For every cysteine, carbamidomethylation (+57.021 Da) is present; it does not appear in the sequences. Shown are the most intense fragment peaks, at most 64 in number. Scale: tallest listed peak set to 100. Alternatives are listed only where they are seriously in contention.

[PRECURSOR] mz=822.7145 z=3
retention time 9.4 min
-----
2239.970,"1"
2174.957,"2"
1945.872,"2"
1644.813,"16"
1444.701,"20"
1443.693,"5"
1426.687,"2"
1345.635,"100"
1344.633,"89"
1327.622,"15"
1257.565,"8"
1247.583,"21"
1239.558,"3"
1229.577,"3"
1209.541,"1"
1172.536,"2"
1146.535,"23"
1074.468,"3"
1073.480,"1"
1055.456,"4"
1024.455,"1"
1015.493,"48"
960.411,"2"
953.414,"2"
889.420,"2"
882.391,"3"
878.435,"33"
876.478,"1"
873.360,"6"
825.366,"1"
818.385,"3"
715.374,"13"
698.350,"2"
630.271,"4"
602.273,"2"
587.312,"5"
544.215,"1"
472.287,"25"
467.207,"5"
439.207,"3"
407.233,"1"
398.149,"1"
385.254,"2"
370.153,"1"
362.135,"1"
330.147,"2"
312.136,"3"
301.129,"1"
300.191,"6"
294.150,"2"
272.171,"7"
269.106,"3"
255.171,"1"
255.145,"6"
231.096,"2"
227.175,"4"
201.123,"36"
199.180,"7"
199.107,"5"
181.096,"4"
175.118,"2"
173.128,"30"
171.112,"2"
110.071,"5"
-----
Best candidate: LLTEMVMSHSQGGAAAGSSEDLM(ox)K
Estimated probability: 0.90
Alternative assignments: nothing close
Modified residues: oxidation on M23
Monoisotopic mass: 2465.1236 Da
Mass error: -0.8 ppm
Order taken from the database: T3-Q11, G12-A14, S18-D21, M23-K24
What each peak is: H immonium = 110.071, a2 = 199.180, b2 = 227.175, y2 = 294.150, y3 = 407.233, y8-64 = 818.385, y7 = 825.366, y8 = 882.391, y9-64 = 889.420, y9 = 953.414, y10 = 1024.455, y13 = 1209.541, y20-64 = 1945.872, y22 = 2239.970

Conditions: Protease: trypsin. For these measurements the instrument was Orbitrap Fusion Lumos.